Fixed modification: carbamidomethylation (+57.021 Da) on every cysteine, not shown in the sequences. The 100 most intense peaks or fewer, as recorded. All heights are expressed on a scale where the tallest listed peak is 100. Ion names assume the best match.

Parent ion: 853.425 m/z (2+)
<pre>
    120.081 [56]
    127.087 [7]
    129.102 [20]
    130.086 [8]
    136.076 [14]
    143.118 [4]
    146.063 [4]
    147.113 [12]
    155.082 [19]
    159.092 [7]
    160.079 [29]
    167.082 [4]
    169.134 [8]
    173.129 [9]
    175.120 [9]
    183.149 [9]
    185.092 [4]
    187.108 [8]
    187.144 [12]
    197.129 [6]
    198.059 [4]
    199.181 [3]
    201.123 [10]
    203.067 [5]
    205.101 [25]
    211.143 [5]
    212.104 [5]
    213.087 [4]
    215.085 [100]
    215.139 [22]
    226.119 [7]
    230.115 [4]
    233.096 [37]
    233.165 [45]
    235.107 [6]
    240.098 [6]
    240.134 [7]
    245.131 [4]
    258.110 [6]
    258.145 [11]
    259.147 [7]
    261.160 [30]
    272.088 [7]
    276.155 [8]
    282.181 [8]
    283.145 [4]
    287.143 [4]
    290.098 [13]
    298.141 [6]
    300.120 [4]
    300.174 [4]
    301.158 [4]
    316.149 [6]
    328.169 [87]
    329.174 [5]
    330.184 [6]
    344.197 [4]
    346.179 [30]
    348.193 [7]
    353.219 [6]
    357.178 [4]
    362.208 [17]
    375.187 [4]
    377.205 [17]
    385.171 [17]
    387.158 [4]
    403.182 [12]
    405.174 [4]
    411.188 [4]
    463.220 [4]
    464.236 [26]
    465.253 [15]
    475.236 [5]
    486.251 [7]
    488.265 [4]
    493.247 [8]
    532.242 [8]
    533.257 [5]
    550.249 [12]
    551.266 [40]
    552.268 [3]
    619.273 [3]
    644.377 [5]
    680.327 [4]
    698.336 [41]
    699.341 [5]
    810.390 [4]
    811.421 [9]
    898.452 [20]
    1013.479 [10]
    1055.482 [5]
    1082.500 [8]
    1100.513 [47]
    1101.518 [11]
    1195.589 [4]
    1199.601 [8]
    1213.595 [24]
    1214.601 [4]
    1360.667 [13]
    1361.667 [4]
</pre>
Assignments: {"120.081": "imm F", "129.102": "y1-H2O", "130.086": "y1-NH3", "147.113": "y1", "173.129": "internal IS-CO", "187.144": "internal TL-CO", "197.129": "internal TL-H2O", "201.123": "internal IS", "203.067": "internal SD", "205.101": "a2", "215.085": "b2-H2O", "215.139": "internal TL", "233.096": "b2", "233.165": "internal LF-CO", "235.107": "internal FS", "258.145": "y2-H2O", "261.160": "internal LF", "272.088": "internal SDS-H2O", "276.155": "y2", "290.098": "internal SDS", "298.141": "internal ISD-H2O", "316.149": "internal ISD", "328.169": "b3-H2O", "329.174": "b3-H2O iso1", "330.184": "internal FIS-H2O", "344.197": "internal TLF-H2O", "346.179": "b3", "348.193": "internal FIS", "362.208": "internal TLF", "377.205": "y3", "403.182": "internal ISDS", "463.220": "internal FISD", "464.236": "y4", "465.253": "a4", "475.236": "b4-H2O", "493.247": "b4", "533.257": "y5-H2O", "551.266": "y5", "552.268": "y5 iso1", "680.327": "y6-H2O", "698.336": "y6", "699.341": "y6 iso1", "811.421": "y7", "898.452": "y8", "1013.479": "y9", "1082.500": "y10-H2O", "1100.513": "y10", "1101.518": "y10 iso1", "1195.589": "y11-H2O", "1213.595": "y11", "1214.601": "y11 iso1", "1360.667": "y12", "1361.667": "y12 iso1"}
Best candidate: MTLFISDSIFSSTEK (0.99)
Chemical formula: C76H120N16O26S
Calculated monoisotopic mass: 1704.8280 Da
Intensity explained: 75%
Protein: Imidazolonepropionase (hutI, Q73RN8)
Residues: 1-15
Stretches of unproven order: M1-T2

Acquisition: The sample was taken from Treponema denticola ATCC 35405. Experimental condition: strain: ATCC 35405. Digestion protease: trypsin. Instrument = Q Exactive; fragmentation = HCD.